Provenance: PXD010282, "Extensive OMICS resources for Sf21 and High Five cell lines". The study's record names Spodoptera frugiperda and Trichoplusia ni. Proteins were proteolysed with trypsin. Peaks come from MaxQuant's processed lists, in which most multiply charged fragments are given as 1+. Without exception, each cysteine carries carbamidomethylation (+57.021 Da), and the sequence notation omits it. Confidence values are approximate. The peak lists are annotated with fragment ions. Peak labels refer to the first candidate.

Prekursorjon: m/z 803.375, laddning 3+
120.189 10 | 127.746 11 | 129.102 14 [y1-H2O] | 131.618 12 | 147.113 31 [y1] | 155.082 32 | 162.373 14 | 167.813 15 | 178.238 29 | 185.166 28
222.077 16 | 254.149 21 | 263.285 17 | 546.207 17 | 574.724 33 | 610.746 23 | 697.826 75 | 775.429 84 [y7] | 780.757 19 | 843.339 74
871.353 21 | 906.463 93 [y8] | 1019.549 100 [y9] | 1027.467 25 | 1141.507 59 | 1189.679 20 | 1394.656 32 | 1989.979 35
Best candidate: LECCPTSDGAGAAVLMSEEAVIK (prob. 60%)